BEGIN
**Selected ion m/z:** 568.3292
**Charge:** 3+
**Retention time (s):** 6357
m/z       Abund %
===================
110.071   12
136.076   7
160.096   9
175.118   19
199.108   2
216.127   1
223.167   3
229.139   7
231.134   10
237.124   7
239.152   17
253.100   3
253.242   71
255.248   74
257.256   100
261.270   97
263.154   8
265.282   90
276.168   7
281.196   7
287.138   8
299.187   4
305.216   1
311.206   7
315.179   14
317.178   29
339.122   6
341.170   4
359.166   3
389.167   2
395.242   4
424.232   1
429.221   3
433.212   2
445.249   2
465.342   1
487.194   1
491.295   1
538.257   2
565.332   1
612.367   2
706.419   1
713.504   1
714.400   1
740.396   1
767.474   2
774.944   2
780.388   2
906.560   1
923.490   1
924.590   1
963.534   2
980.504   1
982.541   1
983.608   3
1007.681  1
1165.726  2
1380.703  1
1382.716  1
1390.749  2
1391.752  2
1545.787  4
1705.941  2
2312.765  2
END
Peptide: (tmtpro)-WK(tmtpro)LEFDTR [90%]
Explained intensity: 5%
Bond coverage: 5 of 7
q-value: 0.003
Residues whose order the peaks leave open: L3-E4, F5-D6
Peak annotations: y1 (175.12), y2 (276.17), tag ion (305.22), b1 (491.30), y4 (538.26), b6^2 (714.40), y6 (780.39), b2-NH3 (906.56), b4 (1165.73)

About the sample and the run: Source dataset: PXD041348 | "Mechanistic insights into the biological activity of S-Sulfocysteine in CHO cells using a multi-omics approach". Sample origin: Cricetulus griseus. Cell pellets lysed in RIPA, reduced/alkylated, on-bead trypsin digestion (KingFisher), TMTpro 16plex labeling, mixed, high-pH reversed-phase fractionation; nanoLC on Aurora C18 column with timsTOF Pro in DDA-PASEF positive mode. The sample: run type: fraction series; strain: CHO-K1 GS; material: cells; extract: tryptic peptides, high pH reversed-phase fraction; fraction: fraction 4. Protease for the digest: trypsin. Analysis was carried out on timsTOF Pro.